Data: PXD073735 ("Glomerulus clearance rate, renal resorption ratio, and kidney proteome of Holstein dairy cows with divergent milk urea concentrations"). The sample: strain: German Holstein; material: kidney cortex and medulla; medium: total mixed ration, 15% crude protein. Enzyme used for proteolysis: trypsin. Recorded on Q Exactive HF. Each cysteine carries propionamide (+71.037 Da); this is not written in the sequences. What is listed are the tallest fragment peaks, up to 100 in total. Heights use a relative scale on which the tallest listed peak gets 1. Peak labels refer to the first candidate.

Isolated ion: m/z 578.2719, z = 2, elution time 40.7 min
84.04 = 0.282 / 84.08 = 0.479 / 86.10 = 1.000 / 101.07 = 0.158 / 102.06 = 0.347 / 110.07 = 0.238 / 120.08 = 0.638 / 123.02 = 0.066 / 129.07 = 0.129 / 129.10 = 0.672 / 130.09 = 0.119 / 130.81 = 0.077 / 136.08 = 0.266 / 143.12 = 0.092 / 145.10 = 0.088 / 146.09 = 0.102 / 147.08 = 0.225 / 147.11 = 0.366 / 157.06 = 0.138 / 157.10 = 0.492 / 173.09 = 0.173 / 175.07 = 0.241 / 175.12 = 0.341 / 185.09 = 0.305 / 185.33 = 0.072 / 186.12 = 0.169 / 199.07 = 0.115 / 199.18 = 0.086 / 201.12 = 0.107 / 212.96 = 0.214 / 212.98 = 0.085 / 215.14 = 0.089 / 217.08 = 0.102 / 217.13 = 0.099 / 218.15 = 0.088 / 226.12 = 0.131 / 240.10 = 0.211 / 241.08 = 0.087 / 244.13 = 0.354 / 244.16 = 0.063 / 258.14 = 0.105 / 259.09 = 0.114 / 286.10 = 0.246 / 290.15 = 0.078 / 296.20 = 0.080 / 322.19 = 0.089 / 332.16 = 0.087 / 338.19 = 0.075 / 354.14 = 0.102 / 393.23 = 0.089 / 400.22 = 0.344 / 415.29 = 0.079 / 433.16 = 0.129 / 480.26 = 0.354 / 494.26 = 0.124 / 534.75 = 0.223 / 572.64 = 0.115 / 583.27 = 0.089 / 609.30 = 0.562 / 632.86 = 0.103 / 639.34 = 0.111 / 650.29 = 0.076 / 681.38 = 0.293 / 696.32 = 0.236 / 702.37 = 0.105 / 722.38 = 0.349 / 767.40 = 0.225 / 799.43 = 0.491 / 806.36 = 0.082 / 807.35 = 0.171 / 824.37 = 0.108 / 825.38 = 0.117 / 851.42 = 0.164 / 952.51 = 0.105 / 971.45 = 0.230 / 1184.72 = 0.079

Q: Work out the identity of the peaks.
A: 147.11 = y1 +K | 494.26 = y4 +FAE | 609.30 = y5 +D | 696.32 = y6 +S | 824.37 = y7 +Q | 971.45 = y8 +F | 534.75 = y9++ +P | 185.09 = b2 +SP | 332.16 = b3 +F | 129.10 = y1-H2O | 130.09 = y1-NH3 | 258.14 = y2-H2O | 806.36 = y7-H2O | 807.35 = y7-NH3 | 157.10 = a2 | 84.04 = Imm-E-H2O | 84.08 = Imm-K-NH3 | 101.07 = Imm-Q | 102.06 = Imm-E | 120.08 = Imm-F

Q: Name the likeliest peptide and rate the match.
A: SPFQSDFAEK
Match confidence: 98%
Probably mixed in: SSEEIESAFR (2+, m/z 577.77): 175.07 = b2 | 175.12 = y1 | 322.19 = y2 | 393.23 = y3 | 433.16 = b4 | 480.26 = y4 | 722.38 = y6 | 851.42 = y7